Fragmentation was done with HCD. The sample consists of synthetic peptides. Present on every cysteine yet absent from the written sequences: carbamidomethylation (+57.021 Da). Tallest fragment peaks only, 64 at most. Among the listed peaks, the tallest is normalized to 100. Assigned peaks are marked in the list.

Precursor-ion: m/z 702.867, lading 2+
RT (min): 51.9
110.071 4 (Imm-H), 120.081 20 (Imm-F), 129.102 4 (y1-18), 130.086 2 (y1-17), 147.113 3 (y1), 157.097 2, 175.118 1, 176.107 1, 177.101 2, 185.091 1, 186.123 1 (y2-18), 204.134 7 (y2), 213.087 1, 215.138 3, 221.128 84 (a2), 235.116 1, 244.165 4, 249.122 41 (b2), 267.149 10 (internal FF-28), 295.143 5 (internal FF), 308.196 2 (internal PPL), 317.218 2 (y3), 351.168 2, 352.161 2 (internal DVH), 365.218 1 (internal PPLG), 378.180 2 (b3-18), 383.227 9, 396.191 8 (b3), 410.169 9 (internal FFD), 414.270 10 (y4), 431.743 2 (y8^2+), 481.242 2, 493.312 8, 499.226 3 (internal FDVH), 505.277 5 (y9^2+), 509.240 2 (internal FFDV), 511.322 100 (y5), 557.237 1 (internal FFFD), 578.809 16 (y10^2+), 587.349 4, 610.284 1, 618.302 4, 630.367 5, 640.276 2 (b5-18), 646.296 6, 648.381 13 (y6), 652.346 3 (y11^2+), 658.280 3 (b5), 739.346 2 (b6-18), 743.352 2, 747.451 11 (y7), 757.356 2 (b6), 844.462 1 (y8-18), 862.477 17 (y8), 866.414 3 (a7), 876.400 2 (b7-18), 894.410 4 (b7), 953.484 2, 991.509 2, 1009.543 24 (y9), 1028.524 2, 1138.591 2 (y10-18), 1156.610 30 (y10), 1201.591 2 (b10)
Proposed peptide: TFFFDVHPPLGK 0.99
Modified residues: none
Chemical formula: C70H97N15O16
Monoisotopic mass: 1403.7238 Da
Bond coverage: 11 of 11
Observed mass: 1403.719 Da